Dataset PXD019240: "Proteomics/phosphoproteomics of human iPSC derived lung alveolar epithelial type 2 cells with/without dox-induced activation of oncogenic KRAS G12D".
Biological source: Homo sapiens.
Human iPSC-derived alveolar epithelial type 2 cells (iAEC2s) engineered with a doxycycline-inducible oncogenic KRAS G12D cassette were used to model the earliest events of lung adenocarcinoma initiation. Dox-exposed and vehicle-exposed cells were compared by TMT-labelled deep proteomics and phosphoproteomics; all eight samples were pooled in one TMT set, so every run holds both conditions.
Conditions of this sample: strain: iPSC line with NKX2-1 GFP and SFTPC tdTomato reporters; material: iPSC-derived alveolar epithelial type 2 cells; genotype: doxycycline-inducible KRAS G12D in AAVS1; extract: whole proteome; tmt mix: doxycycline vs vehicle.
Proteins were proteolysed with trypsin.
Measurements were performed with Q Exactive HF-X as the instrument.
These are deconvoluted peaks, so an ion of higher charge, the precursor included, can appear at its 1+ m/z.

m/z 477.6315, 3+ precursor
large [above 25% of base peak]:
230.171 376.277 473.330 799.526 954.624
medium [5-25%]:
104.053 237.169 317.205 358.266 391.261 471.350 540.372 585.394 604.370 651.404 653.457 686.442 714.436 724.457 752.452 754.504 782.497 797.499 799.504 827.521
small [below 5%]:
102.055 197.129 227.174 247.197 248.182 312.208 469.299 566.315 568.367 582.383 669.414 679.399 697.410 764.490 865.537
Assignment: [TMT6plex]-KINELMPK[TMT6plex]
Match confidence: low
Competing matches: K[TMT6plex]INELMPK[TMT6plex] (low)
From protein: Mesencephalic astrocyte-derived neurotrophic factor (MANF, P55145) | Organism: Homo sapiens | Precursor neutral mass: 1429.873 Da
Ions assigned, taking the likeliest candidate: {"473.330": "y2", "376.277": "y1", "230.171": "cleaved tag", "799.526": "a5", "714.436": "b4", "237.169": "y2^2+", "585.394": "b3", "358.266": "b1", "686.442": "a4", "827.521": "b5", "604.370": "y3", "471.350": "b2", "104.053": "imm M", "697.410": "b4-NH3", "568.367": "b3-NH3", "227.174": "b2-H2O^2+", "102.055": "imm E"}